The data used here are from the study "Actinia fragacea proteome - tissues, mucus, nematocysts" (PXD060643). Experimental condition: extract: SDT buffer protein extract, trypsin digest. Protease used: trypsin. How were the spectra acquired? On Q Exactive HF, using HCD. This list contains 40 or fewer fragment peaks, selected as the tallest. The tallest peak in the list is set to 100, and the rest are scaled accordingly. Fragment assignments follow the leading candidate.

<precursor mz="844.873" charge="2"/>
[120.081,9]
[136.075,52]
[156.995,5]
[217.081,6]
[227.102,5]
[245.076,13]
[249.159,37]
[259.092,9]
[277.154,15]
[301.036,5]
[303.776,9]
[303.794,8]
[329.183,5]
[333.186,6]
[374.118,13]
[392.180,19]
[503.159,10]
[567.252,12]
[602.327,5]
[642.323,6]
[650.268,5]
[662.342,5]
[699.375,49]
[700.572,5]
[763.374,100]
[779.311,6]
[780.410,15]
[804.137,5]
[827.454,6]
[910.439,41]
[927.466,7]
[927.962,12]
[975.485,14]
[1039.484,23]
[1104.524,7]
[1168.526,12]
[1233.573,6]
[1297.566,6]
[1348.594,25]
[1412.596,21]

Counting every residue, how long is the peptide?
14 residues in total.

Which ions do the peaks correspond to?
333.186 [y3]; 567.252 [y5]; 763.374 [y7]; 910.439 [y8]; 1039.484 [y9]; 1168.526 [y10]; 1297.566 [y11]; 1412.596 [y12]; 277.154 [b2]; 392.180 [b3]; 650.268 [b5]; 779.311 [b6]; 602.327 [y6-CH4SO]; 699.375 [y7-CH4SO]; 975.485 [y9-CH4SO]; 1104.524 [y10-CH4SO]; 1233.573 [y11-CH4SO]; 1348.594 [y12-CH4SO]; 249.159 [a2]; 217.081 [internal DE-CO]; 245.076 [internal DE]; 259.092 [internal EE]; 374.118 [internal DEE]; 503.159 [internal DEEE]; 120.081 [immonium F]; 136.075 [immonium Y]

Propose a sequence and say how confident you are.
{"YLDEEEFPVSM[Oxidation]TGR": "99%"}

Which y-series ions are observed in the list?
y3, y5, y7, y8, y9, y10, y11 and y12.

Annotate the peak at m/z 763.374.
The peak at m/z 763.374 is the ion y7, which here means the last 7 residues (PVSMTGR), charge 1+.

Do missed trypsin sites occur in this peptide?
No site was missed.

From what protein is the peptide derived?
Uncharacterized protein LOC116287130 isoform X1 (LOC116287130, A0A6P8HAV6, Actinia tenebrosa), residues 822 to 835.